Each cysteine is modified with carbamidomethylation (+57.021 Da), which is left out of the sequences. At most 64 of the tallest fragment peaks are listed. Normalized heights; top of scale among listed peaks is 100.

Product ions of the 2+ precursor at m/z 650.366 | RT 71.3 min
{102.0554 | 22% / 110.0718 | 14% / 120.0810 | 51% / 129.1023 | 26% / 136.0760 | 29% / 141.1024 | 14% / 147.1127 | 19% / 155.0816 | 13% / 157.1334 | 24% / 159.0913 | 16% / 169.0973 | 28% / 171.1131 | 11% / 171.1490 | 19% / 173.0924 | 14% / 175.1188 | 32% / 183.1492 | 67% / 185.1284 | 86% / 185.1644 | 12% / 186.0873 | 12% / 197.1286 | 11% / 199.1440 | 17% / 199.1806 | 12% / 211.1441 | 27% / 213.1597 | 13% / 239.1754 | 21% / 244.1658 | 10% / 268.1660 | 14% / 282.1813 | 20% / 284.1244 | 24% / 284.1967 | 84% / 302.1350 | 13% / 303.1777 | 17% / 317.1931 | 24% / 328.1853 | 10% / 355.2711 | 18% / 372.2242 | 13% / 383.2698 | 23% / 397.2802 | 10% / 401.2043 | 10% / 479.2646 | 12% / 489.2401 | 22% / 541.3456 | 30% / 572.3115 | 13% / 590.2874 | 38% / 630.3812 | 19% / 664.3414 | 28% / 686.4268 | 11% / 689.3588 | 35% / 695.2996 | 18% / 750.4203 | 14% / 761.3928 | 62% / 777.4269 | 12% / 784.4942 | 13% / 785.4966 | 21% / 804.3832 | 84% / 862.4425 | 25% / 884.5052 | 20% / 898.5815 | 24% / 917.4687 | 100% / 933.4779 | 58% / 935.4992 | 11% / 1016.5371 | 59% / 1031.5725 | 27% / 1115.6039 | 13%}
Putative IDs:
  LAVVLDVTGDAAR [99%]
Modified residues: none | Formula: C56H98N16O19 | Share of listed intensity explained: 37% | Observed mass: 1298.717 Da | Order taken from the database: L1-A2, G9-D10
Ions assigned: 175.1188 -> y1; 317.1931 -> y3; 489.2401 -> y5; 590.2874 -> y6; 689.3588 -> y7; 804.3832 -> y8; 917.4687 -> y9; 1016.5371 -> y10; 1115.6039 -> y11; 185.1284 -> b2; 284.1967 -> b3; 157.1334 -> a2; 328.1853 -> int VLD

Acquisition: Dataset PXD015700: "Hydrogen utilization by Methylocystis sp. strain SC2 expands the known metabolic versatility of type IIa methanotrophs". The sample comes from Methylocystis hydrogenophila. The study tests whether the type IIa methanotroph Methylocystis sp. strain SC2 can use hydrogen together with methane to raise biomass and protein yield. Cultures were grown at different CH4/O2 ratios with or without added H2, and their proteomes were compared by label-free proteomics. Cleaved with trypsin. For these measurements the instrument was Q Exactive.